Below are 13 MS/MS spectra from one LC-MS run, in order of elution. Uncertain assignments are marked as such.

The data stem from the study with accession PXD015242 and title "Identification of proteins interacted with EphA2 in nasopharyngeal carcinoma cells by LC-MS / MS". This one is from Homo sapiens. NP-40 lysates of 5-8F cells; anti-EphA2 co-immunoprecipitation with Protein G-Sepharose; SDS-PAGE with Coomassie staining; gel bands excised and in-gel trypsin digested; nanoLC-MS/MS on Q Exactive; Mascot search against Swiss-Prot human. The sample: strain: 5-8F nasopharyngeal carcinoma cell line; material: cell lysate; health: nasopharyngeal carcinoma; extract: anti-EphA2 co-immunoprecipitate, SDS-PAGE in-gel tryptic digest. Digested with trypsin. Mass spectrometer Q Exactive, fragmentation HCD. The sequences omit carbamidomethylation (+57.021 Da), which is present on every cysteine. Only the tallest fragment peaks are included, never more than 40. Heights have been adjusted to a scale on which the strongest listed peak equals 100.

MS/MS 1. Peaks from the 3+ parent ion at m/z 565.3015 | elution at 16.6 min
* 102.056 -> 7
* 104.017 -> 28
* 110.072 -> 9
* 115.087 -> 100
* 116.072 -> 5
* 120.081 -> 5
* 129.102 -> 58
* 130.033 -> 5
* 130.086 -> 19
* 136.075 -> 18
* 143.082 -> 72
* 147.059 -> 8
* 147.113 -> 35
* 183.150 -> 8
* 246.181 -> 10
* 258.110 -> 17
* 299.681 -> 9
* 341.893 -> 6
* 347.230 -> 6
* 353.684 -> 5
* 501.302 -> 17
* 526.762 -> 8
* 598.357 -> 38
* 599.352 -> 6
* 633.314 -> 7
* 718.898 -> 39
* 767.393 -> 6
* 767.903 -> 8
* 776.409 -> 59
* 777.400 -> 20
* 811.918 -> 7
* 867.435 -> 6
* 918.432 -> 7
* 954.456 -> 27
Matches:
1) AADGGERPLAASPPGTVK [almost certain, 99%]
What each peak is:
- y1 +K, 147.11
- y2 +V, 246.18
- y3 +T, 347.23
- y5 +PG, 501.30
- y6 +P, 598.36
- y6²⁺, 299.68
- y15²⁺, 718.90
- y16²⁺ +D, 776.41
- y17²⁺ +A, 811.92
- b2 +AA, 143.08
- b3 +D, 258.11
- b9, 867.44
- y1-H2O, 129.10
- y1-NH3, 130.09
- y16-NH3²⁺, 767.90
- a2, 115.09
- imm(E), 102.06

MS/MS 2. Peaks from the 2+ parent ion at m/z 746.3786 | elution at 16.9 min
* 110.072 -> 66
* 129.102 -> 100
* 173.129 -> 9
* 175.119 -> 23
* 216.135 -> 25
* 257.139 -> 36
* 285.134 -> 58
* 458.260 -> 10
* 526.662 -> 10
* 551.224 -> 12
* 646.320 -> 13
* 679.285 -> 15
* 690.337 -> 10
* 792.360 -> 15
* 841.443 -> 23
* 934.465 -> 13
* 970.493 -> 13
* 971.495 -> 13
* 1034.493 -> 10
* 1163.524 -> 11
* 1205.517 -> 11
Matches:
1) LSKEELIQNM[+15.9949]DR [almost certain, 99%]
What each peak is:
- y1 +R, 175.12
- y4 +NM[+15.9949]D, 551.22
- y5 +Q, 679.29
- y6 +I, 792.36
- y8 +EL, 1034.49
- y9 +E, 1163.52
- y10²⁺ +K, 646.32
- b4, 458.26
- y8-CH4SO, 970.49
- a2, 173.13
- y8-CH4SO iso1, 971.50

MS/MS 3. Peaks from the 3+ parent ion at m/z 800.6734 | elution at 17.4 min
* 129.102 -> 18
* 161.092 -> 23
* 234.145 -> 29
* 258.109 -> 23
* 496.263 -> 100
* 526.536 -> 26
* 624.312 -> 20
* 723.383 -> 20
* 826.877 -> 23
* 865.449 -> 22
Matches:
1) STSM[+15.9949]FDM[+15.9949]RCEEEAAVQPHSR [about even, 60%]
What each peak is:
- y4, 496.26
- y5 +Q, 624.31
- y6 +V, 723.38
- y8 +AA, 865.45
- b3-H2O, 258.11
- a2, 161.09

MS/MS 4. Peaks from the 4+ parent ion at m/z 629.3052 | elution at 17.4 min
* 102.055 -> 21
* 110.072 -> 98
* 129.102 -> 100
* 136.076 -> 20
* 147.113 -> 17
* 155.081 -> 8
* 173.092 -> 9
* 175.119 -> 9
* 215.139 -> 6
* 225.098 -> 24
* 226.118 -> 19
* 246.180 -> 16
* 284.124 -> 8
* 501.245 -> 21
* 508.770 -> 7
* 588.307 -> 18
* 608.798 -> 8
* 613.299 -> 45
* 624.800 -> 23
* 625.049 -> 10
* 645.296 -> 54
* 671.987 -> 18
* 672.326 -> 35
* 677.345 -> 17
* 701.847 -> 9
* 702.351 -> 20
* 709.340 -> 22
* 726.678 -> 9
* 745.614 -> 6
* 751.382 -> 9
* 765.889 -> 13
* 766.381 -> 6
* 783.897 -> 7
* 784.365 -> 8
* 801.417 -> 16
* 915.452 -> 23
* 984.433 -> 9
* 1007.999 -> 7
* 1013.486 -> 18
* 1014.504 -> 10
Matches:
1) HSIYPGEEAIKPCRPM[+15.9949]TNNAGR [highly likely, 90%]
What each peak is:
- y1 +R, 175.12
- y11²⁺, 645.30
- y12²⁺ +K, 709.34
- y13²⁺ +I, 765.89
- y14²⁺ +A, 801.42
- y18³⁺, 671.99
- b2 +HS, 225.10
- b4 +IY, 501.25
- b7 +PGE, 784.37
- b9 +EA, 984.43
- y9-H2O, 1014.50
- y11-CH4SO²⁺, 613.30
- y12-CH4SO²⁺, 677.35
- p-H2O⁴⁺, 624.80
- p-NH3⁴⁺, 625.05
- int PG, 155.08
- int PGE, 284.12
- imm(E), 102.06
- imm(H), 110.07
- imm(Y), 136.08
- y18³⁺ iso1, 672.33

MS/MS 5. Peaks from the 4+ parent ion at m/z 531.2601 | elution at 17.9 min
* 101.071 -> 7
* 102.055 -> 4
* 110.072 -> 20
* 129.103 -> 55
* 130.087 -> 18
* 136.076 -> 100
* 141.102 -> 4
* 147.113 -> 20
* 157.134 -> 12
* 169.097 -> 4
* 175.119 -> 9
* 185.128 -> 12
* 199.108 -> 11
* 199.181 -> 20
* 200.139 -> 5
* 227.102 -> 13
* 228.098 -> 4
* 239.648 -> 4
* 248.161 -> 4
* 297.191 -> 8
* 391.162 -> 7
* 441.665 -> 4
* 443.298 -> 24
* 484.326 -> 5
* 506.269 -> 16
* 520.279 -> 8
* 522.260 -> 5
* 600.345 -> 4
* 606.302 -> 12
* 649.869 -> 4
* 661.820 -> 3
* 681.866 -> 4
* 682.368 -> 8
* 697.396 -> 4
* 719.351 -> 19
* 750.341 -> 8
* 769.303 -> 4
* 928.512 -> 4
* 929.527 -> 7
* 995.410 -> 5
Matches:
1) IASSYYPEGDGDSSHLPAKK [highly likely, 90%]
What each peak is:
- y1 +K, 147.11
- y4 +PAK, 443.30
- y10²⁺, 520.28
- y12²⁺ +GD, 606.30
- y14²⁺ +PE, 719.35
- b2 +IA, 185.13
- b5 +SSY, 522.26
- y1-H2O, 129.10
- y1-NH3, 130.09
- y13-H2O²⁺, 661.82
- a2, 157.13
- int PA-CO, 141.10
- int PA, 169.10
- int PE-CO, 199.11
- int AK, 200.14
- int PE, 227.10
- int PAK, 297.19
- imm(E), 102.06
- imm(H), 110.07
- imm(Y), 136.08

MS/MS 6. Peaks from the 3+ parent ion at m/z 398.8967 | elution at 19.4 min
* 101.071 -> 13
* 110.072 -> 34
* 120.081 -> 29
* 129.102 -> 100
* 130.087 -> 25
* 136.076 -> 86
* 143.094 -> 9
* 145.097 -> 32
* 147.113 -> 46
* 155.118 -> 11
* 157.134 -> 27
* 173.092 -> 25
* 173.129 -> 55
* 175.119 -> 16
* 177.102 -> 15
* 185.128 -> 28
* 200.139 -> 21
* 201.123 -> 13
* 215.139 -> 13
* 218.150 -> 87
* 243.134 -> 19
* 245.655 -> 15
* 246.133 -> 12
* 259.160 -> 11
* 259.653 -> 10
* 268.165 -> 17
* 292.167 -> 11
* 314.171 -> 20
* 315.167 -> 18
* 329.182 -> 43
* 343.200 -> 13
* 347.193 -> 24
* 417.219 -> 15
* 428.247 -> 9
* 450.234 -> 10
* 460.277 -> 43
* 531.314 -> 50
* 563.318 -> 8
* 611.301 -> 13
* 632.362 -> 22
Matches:
1) YKASITALEAK [almost certain, 99%]
What each peak is:
- y1 +K, 147.11
- y2 +A, 218.15
- y3 +E, 347.19
- y4 +L, 460.28
- y5 +A, 531.31
- y6 +T, 632.36
- b2 +YK, 292.17
- b4 +AS, 450.23
- b5 +I, 563.32
- y1-H2O, 129.10
- y1-NH3, 130.09
- y2-H2O, 200.14
- y2-NH3, 201.12
- y3-H2O, 329.18
- int TA-CO, 145.10
- int AL-CO, 157.13
- int TA, 173.09
- int AL, 185.13
- int IT, 215.14
- int LE, 243.13
- int ALE, 314.17
- imm(Y), 136.08

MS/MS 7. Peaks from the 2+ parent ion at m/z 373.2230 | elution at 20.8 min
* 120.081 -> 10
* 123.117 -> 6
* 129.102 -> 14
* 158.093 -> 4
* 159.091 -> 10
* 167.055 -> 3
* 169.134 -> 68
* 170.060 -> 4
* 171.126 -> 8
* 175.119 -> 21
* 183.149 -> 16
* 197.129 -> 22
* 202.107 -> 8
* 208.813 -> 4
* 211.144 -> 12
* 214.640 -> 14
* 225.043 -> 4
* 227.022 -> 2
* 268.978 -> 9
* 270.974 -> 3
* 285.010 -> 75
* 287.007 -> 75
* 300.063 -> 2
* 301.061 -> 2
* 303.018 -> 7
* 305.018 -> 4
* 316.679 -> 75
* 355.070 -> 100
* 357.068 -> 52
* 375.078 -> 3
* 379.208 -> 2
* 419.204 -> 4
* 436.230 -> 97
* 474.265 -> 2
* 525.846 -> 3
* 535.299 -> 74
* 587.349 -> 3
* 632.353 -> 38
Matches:
1) LPVGGFR [almost certain, 99%]
What each peak is:
- y1 +R, 175.12
- y3 +GF, 379.21
- y4 +G, 436.23
- y5 +V, 535.30
- y6 +P, 632.35
- y6²⁺, 316.68
- b2 +LP, 211.14
- y1-NH3, 158.09
- y4-NH3, 419.20
- a2, 183.15
- int PV-CO, 169.13
- int PV, 197.13
- imm(F), 120.08

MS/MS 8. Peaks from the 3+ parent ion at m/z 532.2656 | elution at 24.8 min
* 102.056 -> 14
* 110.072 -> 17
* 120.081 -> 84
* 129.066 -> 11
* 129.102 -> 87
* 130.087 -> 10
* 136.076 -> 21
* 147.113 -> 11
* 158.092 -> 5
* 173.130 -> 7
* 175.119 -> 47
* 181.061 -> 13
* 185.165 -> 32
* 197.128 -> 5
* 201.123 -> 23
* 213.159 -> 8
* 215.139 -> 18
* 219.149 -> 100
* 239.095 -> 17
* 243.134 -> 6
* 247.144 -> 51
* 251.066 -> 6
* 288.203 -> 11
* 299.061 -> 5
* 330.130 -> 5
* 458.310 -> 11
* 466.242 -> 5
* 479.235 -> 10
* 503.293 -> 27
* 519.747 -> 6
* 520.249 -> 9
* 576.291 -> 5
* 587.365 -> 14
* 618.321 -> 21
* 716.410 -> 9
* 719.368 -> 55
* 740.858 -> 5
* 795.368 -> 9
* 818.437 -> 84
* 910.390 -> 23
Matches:
1) IVDDLKDEAEQYR picked at isotope +1 [highly likely, 90%]
What each peak is:
- y1 +R, 175.12
- y3 +QY, 466.24
- y6 +EAE, 795.37
- y7 +D, 910.39
- y8²⁺ +K, 519.75
- y9²⁺ +L, 576.29
- y12²⁺ +VDD, 740.86
- b2 +IV, 213.16
- y1-NH3, 158.09
- a2, 185.17
- imm(E), 102.06
- imm(Y), 136.08
- y8²⁺ iso1, 520.25

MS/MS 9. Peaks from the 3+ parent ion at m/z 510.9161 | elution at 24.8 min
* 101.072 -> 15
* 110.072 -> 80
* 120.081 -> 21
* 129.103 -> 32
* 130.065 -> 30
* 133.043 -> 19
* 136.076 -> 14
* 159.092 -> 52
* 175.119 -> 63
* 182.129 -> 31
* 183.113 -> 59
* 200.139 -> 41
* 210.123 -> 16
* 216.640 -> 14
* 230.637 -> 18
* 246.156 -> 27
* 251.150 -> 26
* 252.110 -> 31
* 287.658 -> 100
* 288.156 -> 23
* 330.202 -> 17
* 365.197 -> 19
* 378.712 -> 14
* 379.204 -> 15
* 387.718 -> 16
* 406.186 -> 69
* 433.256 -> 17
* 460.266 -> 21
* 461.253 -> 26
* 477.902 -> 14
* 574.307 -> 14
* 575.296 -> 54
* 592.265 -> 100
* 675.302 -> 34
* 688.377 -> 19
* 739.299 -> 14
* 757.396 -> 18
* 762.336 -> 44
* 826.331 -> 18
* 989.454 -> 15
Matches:
1) QVLHNLSM[+15.9949]WCAR [almost certain, 99%]
What each peak is:
- y1 +R, 175.12
- y2 +A, 246.16
- y3 +C, 406.19
- y4 +W, 592.27
- y5 +M[+15.9949], 739.30
- y6 +S, 826.33
- y5-CH4SO, 675.30
- y6-CH4SO, 762.34
- y8-CH4SO, 989.45
- b2-H2O, 210.12
- b4-H2O, 460.27
- b4-NH3, 461.25
- b4-H2O²⁺, 230.64
- b5-H2O, 574.31
- b5-NH3, 575.30
- b5-H2O²⁺, 287.66
- b6-NH3, 688.38
- b7-H2O²⁺, 387.72
- a1, 101.07
- a2, 200.14
- int LH, 251.15
- int HN, 252.11
- imm(H), 110.07
- imm(C(cam)), 133.04
- imm(W), 159.09

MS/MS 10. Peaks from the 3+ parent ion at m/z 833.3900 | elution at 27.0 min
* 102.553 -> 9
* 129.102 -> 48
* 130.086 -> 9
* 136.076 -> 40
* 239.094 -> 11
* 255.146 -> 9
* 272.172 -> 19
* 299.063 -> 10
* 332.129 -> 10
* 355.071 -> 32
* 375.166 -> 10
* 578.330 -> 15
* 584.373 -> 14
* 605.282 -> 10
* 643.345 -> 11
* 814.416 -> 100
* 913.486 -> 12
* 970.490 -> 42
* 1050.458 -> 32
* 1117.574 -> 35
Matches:
1) NPYFDKNGNPSM[+15.9949]FGVGNTAAQPR [highly likely, 90%]
What each peak is:
- y2 +PR, 272.17
- y6, 643.35
- y8 +GN, 814.42
- y9 +V, 913.49
- y11 +FG, 1117.57
- b3 +NPY, 375.17
- b9, 1050.46
- y2-NH3, 255.15
- int PSM[+15.9949], 332.13
- imm(Y), 136.08

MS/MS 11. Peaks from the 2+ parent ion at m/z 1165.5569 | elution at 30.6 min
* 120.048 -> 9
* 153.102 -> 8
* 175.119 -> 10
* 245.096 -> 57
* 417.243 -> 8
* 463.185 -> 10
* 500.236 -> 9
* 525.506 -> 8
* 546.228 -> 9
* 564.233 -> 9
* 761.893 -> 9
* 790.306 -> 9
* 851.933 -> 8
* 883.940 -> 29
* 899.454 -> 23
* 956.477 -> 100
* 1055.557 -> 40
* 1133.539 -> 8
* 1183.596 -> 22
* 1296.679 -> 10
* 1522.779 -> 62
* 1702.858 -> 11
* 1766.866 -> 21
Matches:
1) LSM[+15.9949]DTPM[+15.9949]PELQVGPQEQELR [almost certain, 99%]
What each peak is:
- y1 +R, 175.12
- y3 +EL, 417.24
- y7, 899.45
- y8 +G, 956.48
- y9 +V, 1055.56
- y10 +Q, 1183.60
- y11 +L, 1296.68
- y13 +PE, 1522.78
- y13²⁺, 761.89
- y15 +PM[+15.9949], 1766.87
- y15²⁺, 883.94
- b4, 463.19
- b5 +T, 564.23
- y15-CH4SO, 1702.86
- y15-CH4SO²⁺, 851.93
- b5-CH4SO, 500.24
- b5-H2O, 546.23
- b7-H2O, 790.31
- int PM[+15.9949], 245.10

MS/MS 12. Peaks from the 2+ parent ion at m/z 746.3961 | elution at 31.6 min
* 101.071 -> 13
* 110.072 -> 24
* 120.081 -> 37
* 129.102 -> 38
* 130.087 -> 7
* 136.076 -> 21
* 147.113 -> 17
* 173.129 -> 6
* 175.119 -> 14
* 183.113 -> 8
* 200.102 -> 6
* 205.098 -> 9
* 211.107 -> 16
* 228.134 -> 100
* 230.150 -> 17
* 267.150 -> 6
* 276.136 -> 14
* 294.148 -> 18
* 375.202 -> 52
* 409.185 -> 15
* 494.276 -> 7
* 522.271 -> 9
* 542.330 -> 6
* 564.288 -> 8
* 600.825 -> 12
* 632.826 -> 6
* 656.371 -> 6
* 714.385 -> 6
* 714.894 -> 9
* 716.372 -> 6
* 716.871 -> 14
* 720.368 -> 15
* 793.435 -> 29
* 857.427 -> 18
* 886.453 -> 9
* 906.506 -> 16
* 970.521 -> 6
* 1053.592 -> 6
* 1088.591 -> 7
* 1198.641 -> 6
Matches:
1) LNFFIHNLAQM[+15.9949]K [almost certain, 99%]
What each peak is:
- y1 +K, 147.11
- y2 +M[+15.9949], 294.15
- y6, 720.37
- y7 +H, 857.43
- y8 +I, 970.52
- y10²⁺ +FF, 632.83
- b2 +LN, 228.13
- b3 +F, 375.20
- b4 +F, 522.27
- b7 +IHN, 886.45
- b10 +LAQ, 1198.64
- y1-H2O, 129.10
- y1-NH3, 130.09
- y2-CH4SO, 230.15
- y2-H2O, 276.14
- y5-CH4SO, 542.33
- y6-CH4SO, 656.37
- y7-CH4SO, 793.44
- b2-NH3, 211.11
- a4, 494.28
- int AQ, 200.10
- int NFF, 409.19
- imm(Q), 101.07
- imm(H), 110.07
- imm(F), 120.08

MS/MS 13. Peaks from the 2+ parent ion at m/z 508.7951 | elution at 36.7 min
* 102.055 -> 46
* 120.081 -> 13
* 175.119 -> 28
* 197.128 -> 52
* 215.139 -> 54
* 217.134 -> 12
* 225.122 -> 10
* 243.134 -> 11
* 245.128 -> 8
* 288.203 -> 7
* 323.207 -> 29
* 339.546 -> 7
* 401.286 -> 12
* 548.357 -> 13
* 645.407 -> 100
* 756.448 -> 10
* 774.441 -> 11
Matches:
1) ELEPFLLR [almost certain, 99%]
What each peak is:
- y1 +R, 175.12
- y2 +L, 288.20
- y3 +L, 401.29
- y4 +F, 548.36
- y5 +P, 645.41
- y5²⁺, 323.21
- b2 +EL, 243.13
- b2-H2O, 225.12
- a1, 102.06
- a2, 215.14
- int PF-CO, 217.13
- int PF, 245.13
- imm(F), 120.08